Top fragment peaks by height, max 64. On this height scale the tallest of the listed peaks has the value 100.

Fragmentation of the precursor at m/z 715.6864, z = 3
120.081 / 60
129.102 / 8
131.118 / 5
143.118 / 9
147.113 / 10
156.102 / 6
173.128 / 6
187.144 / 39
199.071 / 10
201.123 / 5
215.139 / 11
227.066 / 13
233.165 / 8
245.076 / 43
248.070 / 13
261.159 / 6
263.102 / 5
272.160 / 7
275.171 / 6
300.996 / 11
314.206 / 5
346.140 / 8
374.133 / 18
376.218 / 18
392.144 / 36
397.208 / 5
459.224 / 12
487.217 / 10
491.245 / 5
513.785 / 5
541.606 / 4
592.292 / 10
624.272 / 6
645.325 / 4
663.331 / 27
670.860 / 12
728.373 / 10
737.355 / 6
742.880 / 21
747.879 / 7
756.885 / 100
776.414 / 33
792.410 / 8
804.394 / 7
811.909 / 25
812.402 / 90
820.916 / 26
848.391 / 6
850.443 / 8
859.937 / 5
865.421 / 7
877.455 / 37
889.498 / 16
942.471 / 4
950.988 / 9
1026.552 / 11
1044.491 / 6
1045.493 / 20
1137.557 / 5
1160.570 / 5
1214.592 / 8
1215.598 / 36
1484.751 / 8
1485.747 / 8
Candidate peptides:
  EDFLQGDNK(lac)HIIATDTQK, probability 90%
Modifications: lactylation on K9 | Chemical formula: C92H145N25O34 | Error: -0.6 ppm | Matched intensity: 67% | Precursor neutral mass: 2144.037 Da
Interpreted peaks: 120.081 [imm F], 129.102 [y1-H2O], 147.113 [y1], 227.066 [b2-H2O], 233.165 [int FL-CO], 245.076 [b2], 261.159 [int FL], 263.102 [int DF], 275.171 [y2], 374.133 [b3-H2O], 376.218 [y3], 392.144 [b3], 487.217 [b4-H2O], 491.245 [y4], 513.785 [y9²⁺], 592.292 [y5], 645.325 [y6-H2O], 663.331 [y6], 670.860 [y11²⁺], 728.373 [y12²⁺], 747.879 [y13-H2O²⁺], 756.885 [y13²⁺], 776.414 [y7], 811.909 [y14-H2O²⁺], 812.402 [y14-NH3²⁺], 820.916 [y14²⁺], 877.455 [y15²⁺], 889.498 [y8], 942.471 [y16-NH3²⁺], 950.988 [y16²⁺], 1026.552 [y9]

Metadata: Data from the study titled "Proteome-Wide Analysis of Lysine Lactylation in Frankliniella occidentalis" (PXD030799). The sample analysed here came from Frankliniella sp. BIOUG14947-G11. Experimental condition: material: whole insect; extract: anti-lactyllysine immunoaffinity enrichment. Proteins were subjected to digestion with trypsin. Fragmentation was carried out by HCD, with Q Exactive HF as the instrument.